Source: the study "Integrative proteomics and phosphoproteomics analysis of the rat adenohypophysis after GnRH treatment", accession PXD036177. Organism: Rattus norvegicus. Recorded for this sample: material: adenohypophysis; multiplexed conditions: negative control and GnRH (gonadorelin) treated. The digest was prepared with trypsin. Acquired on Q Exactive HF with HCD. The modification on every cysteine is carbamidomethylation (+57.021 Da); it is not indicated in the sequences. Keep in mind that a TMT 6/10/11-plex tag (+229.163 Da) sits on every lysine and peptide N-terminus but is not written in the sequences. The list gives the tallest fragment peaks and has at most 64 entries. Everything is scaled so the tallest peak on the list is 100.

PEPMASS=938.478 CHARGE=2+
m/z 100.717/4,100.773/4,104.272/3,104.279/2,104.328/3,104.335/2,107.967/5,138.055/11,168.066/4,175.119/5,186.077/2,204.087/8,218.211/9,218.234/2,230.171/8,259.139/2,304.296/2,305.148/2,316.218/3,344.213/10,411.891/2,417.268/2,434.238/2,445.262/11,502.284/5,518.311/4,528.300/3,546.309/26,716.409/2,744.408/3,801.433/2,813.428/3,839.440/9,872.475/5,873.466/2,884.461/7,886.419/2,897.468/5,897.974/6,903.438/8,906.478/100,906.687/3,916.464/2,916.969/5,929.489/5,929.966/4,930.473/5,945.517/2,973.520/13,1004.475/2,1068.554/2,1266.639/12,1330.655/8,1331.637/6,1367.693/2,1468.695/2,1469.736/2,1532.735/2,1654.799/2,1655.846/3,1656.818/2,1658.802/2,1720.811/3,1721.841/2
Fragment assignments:
ion	m/z
prec-CH4SO^2	906.48
b(3)	546.31
b(8)	973.52
y(14)-CH4SO	1266.64
b(2)	445.26
b(1)	344.21
y(9)-CH4SO	839.44
tag ion	230.17
y(9)	903.44
y(14)	1330.66
prec-NH3^2 13C	930.47
b(7)	872.48
y(1)	175.12
prec-NH3^2	929.97
a(3)	518.31
b(5)	744.41
a(1)	316.22
b(3)-H2O	528.30
y(16)	1532.74
a(2)	417.27
y(15)-CH4SO	1367.69
y(9)-NH3	886.42
b(6)	801.43
y(2)-NH3	259.14
y(10)	1004.48
a(8)	945.52
y(4)	434.24
Candidates:
  NTTPTGATPPAGM[Oxidation]ASTR, 99%
Modifications: oxidation on M13; Formula: C74[13C]4H131N22[15N]O28S; Theoretical neutral mass: 1874.9359 Da; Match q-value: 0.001; Precursor neutral mass: 1874.941 Da